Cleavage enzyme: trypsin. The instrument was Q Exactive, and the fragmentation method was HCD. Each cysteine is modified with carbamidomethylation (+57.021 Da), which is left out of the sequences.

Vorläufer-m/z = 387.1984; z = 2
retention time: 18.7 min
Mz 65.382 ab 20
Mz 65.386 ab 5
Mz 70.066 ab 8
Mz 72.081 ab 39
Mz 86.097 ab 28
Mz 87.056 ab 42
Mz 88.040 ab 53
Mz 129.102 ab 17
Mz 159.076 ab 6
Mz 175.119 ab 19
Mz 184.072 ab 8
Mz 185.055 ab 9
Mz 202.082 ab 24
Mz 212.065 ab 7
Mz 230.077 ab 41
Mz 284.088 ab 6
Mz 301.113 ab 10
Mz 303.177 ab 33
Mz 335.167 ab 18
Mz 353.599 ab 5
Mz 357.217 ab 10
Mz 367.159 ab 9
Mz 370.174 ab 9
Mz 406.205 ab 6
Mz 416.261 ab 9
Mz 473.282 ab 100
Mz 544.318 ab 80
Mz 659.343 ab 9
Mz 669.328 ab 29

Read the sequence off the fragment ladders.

The precursor has m/z 387.1984 and charge 2+, which gives a neutral mass of 772.382 Da.

y ions, from the C-terminus, starting at water plus a proton (19.018):
y1 175.119: +156.101 = R
y2 303.177: +128.058 = Q
y3 416.261: +113.084 = L/I
y4 473.282: +57.021 = G
y5 544.318: +71.036 = A
y6 659.343: +115.025 = D
Going from the last y ion to the whole peptide (MH+): 114.05 = N

b ions in order from the N-terminus, measured from a proton (1.007):
b2 230.077: +229.070 = a gap that fits D + N (order open)
b3 301.113: +71.036 = A

The match is the peptide NDAGIQR. Its calculated mass is 772.383 Da. Caveat: nothing in these steps tells L from I.

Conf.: confident, 99%
Matched peaks:
- imm. L/I, 86.097
- a1, 87.056
- imm. D, 88.040
- y1, 175.119
- a2, 202.082
- b2-H2O, 212.065
- b2, 230.077
- b3-NH3, 284.088
- b3, 301.113
- y2, 303.177
- y3, 416.261
- y4, 473.282
- y5, 544.318
- y6, 659.343